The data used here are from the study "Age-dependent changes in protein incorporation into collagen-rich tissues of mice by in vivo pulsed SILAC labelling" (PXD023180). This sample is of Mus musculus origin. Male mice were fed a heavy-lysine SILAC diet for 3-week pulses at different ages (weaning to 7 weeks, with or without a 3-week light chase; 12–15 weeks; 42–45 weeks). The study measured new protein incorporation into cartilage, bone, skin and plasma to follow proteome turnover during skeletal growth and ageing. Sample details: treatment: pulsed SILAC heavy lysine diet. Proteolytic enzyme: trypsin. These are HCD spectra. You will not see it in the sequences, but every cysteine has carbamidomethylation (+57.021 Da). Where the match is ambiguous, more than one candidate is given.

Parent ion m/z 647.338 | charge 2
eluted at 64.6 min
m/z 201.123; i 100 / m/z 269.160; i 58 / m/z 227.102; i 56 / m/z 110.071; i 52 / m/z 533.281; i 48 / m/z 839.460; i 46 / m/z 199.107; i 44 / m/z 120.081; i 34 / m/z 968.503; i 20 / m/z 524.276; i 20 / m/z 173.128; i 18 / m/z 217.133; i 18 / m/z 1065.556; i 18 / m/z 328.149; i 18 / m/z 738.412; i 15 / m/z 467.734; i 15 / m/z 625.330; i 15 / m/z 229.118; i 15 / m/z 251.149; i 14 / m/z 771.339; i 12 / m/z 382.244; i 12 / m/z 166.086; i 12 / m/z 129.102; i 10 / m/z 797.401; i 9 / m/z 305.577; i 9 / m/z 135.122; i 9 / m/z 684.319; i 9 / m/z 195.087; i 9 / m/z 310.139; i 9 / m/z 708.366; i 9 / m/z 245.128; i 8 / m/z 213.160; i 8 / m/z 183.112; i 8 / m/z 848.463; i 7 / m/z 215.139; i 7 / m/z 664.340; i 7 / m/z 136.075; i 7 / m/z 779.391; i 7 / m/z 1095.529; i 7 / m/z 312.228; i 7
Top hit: DLPETLNELHL (high)
Formula: C57H92N14O20
Bond coverage: 7 of 10
Observed mass: 1292.661 Da
Order not shown by the fragments: D1-L2, N7-E8, H10-L11
Identified fragments:
immonium H	110.071
internal PE-CO	199.107
a2	201.123
internal TL	215.139
internal PE	227.102
b2	229.118
y2-H2O	251.149
y2	269.160
internal PET-H2O	310.139
internal PET	328.149
y3	382.244
y9-H2O²⁺	524.276
y9²⁺	533.281
y5	625.330
internal PETLNE	684.319
y6	738.412
y7	839.460
y8	968.503
y9	1065.556